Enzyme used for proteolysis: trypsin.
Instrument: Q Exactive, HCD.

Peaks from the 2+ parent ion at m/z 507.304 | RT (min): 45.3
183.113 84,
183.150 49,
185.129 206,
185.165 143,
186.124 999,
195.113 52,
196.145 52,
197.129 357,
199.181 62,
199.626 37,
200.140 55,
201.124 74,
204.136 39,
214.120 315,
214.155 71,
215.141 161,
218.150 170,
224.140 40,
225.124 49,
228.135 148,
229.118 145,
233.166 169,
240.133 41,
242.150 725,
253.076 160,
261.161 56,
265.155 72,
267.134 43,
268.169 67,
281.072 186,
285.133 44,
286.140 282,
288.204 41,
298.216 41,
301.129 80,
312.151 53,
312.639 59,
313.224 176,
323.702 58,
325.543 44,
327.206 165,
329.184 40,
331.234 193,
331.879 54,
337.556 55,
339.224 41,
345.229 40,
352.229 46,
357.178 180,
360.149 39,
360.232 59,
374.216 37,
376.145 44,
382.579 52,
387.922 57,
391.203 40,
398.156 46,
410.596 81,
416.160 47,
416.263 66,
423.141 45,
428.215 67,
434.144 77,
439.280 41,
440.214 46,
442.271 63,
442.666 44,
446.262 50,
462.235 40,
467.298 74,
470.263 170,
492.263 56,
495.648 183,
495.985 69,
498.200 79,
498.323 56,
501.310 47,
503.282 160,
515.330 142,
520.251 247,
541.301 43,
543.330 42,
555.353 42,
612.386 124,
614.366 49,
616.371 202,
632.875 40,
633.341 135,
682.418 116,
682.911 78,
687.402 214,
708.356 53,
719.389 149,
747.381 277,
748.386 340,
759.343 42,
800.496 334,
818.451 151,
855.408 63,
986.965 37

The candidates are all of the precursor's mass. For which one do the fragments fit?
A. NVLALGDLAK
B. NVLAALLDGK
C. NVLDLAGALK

A

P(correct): 99%
What each peak is:
- 218.15: y2
- 331.23: y3
- 446.26: y4
- 503.28: y5
- 616.37: y6
- 687.40: y7
- 800.50: y8
- 214.12: b2
- 327.21: b3
- 200.14: y2-H2O
- 201.12: y2-NH3
- 313.22: y3-H2O
- 186.12: a2
- 242.15: int(ALG)
- 286.14: int(LGD)
- 298.22: int(LAL)
- 357.18: int(ALGD)